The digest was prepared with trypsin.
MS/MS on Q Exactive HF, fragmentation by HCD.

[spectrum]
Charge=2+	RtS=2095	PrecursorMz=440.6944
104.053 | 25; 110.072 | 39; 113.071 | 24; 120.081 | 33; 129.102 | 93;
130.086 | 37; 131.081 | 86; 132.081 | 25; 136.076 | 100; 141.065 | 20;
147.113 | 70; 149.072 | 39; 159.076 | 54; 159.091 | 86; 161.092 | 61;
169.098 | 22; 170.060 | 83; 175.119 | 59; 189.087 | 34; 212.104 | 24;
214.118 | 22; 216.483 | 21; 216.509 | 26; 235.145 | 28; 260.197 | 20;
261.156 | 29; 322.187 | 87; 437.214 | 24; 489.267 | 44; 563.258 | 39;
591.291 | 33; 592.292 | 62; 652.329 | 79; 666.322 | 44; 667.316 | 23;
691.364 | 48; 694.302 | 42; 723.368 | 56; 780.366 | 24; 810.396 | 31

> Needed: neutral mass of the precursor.
Computed: 879.374 Da. Method: (m/z − 1.00728) × 2.

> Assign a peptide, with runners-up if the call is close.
{"WMAC[Carbamidomethyl]ANK": "95%"}

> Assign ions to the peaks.
104.05 = M immonium, 129.10 = y1-H2O, 130.09 = y1-NH3, 147.11 = y1, 159.09 = W immonium, 261.16 = y2, 563.26 = y5, 694.30 = y6

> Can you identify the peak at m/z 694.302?
m/z 694.302 corresponds to y6, i.e. the last 6 residues (MACANK), charge 1+.

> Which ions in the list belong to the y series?
y1, y2, y5 and y6.

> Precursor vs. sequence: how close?
Referenced to the computed m/z of 440.6938, the error is +1.3 ppm.